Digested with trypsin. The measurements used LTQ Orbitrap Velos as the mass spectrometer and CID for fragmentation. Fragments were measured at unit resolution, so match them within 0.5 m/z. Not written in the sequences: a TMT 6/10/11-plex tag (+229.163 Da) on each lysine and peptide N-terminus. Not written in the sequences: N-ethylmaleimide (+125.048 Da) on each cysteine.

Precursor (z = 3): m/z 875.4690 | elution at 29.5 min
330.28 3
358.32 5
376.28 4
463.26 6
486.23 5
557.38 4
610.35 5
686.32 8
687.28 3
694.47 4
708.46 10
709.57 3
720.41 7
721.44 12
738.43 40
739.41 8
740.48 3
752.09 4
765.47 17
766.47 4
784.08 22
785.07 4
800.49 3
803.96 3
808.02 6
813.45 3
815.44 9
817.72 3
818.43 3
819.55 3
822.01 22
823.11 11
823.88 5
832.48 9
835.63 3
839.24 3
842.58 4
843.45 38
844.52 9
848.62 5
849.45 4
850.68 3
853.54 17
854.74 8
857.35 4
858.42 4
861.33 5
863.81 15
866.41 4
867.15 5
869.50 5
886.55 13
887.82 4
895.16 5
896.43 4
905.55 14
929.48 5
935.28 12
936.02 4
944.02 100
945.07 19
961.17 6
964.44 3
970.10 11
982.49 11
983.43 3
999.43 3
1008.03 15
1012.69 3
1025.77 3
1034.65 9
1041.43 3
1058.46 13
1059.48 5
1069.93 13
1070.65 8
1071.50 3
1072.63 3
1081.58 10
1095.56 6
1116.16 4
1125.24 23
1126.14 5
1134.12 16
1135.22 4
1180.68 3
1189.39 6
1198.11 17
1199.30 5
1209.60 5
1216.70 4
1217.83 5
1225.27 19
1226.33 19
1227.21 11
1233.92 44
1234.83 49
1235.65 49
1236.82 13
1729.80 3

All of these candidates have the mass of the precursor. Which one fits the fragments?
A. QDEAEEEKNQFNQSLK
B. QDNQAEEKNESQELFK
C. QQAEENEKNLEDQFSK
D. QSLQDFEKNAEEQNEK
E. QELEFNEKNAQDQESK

Answer: C, QQAEENEKNLEDQFSK.

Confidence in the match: 99%
Marked peaks:
944.02  b12(2+)
738.43  y4
1125.24  b15(2+) or y15-H2O(2+)
784.08  y9(2+)
822.01  b10(2+)
853.54  y5
765.47  b9(2+)
1134.12  y15(2+)
1008.03  b13(2+)
905.55  y11(2+)
886.55  b11(2+)
1069.93  y14(2+)
1058.46  b7
721.44  y4-NH3
970.10  y12(2+)
982.49  y6
1081.58  b14(2+)
708.46  b8(2+)
1034.65  y13(2+)
815.44  b5
739.41  y4 13C
686.32  b4
854.74  y5 13C
720.41  y4-H2O
1095.56  y7
463.26  y2
486.23  b2
610.35  y3
929.48  b6
1209.60  y8
1059.48  b7 13C
848.62  y10(2+)
376.28  y1
557.38  b3
983.43  y6 13C
687.28  b4 13C
1041.43  b7-NH3
964.44  y6-H2O
330.28  a1